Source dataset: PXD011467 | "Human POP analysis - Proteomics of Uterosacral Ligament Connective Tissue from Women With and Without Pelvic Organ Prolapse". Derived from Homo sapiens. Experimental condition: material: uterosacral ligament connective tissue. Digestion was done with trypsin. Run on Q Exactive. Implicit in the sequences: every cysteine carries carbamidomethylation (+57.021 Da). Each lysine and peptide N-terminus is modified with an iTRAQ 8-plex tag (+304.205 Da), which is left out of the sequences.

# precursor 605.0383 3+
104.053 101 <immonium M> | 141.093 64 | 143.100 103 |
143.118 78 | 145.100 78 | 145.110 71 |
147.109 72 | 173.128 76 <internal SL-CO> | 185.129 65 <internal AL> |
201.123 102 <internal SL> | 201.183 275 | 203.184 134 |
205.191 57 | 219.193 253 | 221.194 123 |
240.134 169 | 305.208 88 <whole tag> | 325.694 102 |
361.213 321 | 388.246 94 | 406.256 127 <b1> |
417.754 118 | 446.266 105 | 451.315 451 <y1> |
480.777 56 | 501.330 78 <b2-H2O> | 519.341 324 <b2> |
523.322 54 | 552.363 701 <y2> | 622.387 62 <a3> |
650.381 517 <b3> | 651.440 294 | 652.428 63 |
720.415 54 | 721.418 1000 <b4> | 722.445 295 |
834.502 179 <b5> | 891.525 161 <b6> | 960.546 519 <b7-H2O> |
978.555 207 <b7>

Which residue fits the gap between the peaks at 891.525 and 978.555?
With a residue mass of 87.032, serine (S) matches the gap of 87.030.

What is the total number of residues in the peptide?
It contains 12 residues.

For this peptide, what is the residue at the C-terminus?
It is lysine (K).

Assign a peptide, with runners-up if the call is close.
TLMALGSLAVTK
ID confidence: confident, 99%
Other candidates: none

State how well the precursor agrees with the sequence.
The mass error is -4.0 ppm, as the calculated m/z is 605.0407.